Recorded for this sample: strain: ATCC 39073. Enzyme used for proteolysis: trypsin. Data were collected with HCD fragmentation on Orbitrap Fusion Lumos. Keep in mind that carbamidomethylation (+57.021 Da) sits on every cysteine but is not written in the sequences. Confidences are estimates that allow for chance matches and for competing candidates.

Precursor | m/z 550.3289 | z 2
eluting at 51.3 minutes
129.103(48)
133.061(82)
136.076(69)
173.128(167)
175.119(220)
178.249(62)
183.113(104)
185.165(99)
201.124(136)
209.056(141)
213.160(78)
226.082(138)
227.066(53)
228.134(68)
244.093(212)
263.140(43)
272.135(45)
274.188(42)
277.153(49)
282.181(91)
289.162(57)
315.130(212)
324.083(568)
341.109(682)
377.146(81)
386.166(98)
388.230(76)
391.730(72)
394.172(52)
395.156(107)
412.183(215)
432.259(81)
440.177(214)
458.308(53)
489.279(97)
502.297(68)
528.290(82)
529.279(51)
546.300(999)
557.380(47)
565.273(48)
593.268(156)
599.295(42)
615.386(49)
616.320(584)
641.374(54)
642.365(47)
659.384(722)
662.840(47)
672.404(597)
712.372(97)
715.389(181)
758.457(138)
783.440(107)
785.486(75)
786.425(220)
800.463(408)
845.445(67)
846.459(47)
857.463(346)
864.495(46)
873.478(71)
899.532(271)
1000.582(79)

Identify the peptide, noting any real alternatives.
VTVQGLEVVR
How sure: 99%
Other possibilities: none

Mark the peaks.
{"y6": 672.404, "y7": 800.463, "y8": 899.532, "y1": 175.119, "a2": 173.128, "b2": 201.124, "y7-17": 783.440, "b2-18": 183.113, "b3-18": 282.181, "y9": 1000.582, "y7-18^2+": 391.730, "y4": 502.297, "y5": 615.386, "y2": 274.188}
Likely interfering peptide: RGESYPLGENISIGR, 3+, precursor 549.96. Ions: y4 432.259, b5 593.268, y6 659.384, y8 845.445